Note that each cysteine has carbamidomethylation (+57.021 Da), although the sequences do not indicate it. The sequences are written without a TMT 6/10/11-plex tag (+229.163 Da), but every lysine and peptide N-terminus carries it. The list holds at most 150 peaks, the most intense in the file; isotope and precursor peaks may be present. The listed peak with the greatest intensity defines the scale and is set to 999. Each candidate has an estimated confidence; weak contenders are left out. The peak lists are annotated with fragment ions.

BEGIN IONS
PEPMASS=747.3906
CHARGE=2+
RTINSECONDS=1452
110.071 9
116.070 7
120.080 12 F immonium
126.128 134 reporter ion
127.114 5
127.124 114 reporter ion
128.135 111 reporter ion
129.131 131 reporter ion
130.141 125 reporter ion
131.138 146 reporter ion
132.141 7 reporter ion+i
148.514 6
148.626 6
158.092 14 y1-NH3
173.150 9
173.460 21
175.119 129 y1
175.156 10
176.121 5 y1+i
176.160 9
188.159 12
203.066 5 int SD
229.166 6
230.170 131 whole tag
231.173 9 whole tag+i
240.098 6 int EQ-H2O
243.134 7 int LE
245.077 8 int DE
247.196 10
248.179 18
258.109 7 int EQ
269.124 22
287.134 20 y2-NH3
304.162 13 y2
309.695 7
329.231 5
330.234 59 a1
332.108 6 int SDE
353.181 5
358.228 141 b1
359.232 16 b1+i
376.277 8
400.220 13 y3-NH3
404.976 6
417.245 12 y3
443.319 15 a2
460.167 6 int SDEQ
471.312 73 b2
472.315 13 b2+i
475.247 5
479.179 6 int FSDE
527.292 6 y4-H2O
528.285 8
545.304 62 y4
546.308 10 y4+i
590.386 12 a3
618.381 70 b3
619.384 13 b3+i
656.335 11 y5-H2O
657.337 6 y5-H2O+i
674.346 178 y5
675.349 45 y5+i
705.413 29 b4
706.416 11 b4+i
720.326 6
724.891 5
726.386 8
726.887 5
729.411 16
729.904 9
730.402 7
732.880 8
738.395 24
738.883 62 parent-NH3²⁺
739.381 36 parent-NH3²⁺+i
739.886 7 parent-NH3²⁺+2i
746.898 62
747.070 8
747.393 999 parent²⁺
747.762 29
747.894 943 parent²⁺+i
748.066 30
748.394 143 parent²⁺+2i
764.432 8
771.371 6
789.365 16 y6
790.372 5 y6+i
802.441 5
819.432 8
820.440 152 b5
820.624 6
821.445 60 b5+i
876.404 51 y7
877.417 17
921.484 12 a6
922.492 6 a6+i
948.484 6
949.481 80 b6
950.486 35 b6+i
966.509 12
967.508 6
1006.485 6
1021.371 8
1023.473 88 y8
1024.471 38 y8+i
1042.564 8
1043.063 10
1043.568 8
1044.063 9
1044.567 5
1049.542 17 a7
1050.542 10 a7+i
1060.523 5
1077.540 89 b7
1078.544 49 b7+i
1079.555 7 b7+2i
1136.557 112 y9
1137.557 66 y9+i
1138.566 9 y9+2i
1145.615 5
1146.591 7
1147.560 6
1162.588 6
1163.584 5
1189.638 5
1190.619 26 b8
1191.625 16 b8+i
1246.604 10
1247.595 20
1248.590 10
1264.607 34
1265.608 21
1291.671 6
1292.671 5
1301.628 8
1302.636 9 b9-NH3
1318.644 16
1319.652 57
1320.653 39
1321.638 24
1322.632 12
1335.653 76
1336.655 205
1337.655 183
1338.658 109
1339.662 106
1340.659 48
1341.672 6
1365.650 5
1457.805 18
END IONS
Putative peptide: QLFSDEQLER
ID confidence: high, 99%
Mods: only the fixed ones | Chemical formula: C62[13C]4H105N16[15N]O22 | Precursor mass error: -3.9 ppm | Backbone bonds with an ion: 9 of 9 | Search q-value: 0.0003 | Residues the ladder does not order: none

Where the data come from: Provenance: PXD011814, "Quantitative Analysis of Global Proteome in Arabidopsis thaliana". Taxonomy: Arabidopsis thaliana. Recorded for this sample: material: seedling. Proteolysis was carried out with trypsin. MS instrument: Q Exactive | fragmentation: HCD.